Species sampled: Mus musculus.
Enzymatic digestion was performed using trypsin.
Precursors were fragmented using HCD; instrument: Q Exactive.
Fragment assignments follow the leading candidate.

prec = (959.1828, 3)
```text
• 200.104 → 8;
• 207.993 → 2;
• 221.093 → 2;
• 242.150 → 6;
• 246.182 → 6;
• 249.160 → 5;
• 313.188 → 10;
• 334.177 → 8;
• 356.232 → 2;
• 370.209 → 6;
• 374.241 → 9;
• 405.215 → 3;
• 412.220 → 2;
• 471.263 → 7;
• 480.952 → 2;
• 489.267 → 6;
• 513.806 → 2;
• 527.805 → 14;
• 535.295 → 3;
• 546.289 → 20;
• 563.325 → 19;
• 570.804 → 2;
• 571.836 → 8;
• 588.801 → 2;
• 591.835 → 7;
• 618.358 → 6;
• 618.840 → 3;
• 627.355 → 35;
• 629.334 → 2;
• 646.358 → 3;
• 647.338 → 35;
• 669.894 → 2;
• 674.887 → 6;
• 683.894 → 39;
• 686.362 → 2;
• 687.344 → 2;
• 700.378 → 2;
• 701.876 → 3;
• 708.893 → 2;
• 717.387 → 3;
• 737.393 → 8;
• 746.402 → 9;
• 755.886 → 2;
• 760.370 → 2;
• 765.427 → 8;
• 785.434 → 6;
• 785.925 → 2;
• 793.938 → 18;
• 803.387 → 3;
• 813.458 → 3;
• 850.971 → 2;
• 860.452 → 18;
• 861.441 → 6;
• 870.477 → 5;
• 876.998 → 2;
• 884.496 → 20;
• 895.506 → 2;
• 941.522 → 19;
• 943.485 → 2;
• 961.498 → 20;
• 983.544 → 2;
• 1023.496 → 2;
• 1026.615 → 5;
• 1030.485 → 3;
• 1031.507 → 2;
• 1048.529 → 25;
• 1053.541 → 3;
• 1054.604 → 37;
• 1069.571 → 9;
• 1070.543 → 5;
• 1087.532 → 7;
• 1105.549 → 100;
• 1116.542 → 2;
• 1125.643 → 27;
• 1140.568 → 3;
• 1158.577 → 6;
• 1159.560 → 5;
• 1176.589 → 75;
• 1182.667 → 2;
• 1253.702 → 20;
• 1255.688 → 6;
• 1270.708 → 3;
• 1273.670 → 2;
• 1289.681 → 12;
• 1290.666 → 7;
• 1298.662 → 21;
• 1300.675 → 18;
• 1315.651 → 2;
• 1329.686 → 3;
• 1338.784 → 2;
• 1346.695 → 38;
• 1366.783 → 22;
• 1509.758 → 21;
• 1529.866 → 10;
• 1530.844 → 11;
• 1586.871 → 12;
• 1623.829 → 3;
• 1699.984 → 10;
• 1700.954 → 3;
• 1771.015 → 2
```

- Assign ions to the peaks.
  246.182 (y2), 374.241 (y3), 489.267 (y4), 546.289 (y5), 647.338 (y6), 746.402 (y7), 860.452 (y8), 961.498 (y9), 1048.529 (y10), 1105.549 (y11), 1176.589 (y12), 588.801 (y12 2+), 1289.681 (y13), 1346.695 (y14), 1509.758 (y15), 813.458 (b8), 884.496 (b9), 941.522 (b10), 471.263 (b10 2+), 1054.604 (b11), 527.805 (b11 2+), 1125.643 (b12), 563.325 (b12 2+), 1253.702 (b13), 627.355 (b13 2+), 1366.783 (b14), 683.894 (b14 2+), 765.427 (b15 2+), 1586.871 (b16), 793.938 (b16 2+), 356.232 (y3-H2O), 943.485 (y9-H2O), 1031.507 (y10-NH3), 1087.532 (y11-H2O), 1158.577 (y12-H2O), 1159.560 (y12-NH3), 412.220 (b5-H2O), 618.840 (b13-NH3 2+), 674.887 (b14-H2O 2+), 876.998 (b18-H2O 2+), 1026.615 (a11), 1338.784 (a14), 200.104 (int QA), 221.093 (int YG), 242.150 (int QL), 313.188 (int IAQ), 334.177 (int LYG), 370.209 (int QAGI), 405.215 (int QLY)

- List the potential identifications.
  AISSAVRQAGIAQLYGIAGSTNVTGDQVK [99%]

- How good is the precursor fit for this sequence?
  theoretical_mz=959.1806; error=+2.3 ppm.

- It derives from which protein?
  Fructose-1,6-bisphosphatase 1 (Fbp1, Q9QXD6), residues 44 to 72.